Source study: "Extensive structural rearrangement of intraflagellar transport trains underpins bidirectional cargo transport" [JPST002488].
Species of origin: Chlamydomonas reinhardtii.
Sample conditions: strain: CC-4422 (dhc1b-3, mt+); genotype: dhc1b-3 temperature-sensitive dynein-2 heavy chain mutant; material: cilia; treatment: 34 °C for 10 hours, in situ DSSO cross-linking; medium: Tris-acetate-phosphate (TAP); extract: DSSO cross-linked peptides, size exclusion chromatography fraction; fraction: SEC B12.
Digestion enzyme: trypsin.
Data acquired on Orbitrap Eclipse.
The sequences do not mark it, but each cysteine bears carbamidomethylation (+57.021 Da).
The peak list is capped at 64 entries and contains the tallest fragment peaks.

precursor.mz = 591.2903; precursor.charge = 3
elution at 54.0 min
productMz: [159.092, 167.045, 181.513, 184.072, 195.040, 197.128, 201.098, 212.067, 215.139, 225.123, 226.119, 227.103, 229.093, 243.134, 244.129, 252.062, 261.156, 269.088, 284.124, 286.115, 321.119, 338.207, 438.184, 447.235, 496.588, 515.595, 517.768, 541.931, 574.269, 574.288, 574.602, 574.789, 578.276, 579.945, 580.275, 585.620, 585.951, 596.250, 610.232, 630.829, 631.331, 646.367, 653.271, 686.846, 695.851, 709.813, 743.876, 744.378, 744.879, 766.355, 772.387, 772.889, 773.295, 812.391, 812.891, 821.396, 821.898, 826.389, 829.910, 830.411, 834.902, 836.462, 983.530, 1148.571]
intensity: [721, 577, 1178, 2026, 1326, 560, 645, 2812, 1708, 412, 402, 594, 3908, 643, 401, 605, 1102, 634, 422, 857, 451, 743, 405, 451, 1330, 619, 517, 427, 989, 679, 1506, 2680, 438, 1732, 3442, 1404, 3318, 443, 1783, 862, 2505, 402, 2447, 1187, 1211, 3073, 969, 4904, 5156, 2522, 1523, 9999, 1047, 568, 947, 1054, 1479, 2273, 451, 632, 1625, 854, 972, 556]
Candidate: NNGPELNAIRDMWNK, 0.99
PTMs: none
Precursor error: +1.1 ppm
Intensity explained: 17%
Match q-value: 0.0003
Species: Chlamydomonas reinhardtii
Precursor neutral mass: 1770.849 Da
Residues the ladder does not order: P4-E5, N7-D11, N14-K15
Ions assigned: y2 = 261.16, y3 = 447.24, y4 = 578.28, y9(2+) = 574.29, y10(2+) = 630.83, y12(2+) = 743.88, y13(2+) = 772.39, b2 = 229.09, b3 = 286.12, y2-17 = 244.13, b2-17 = 212.07, b3-17 = 269.09, a2 = 201.10, imm. W = 159.09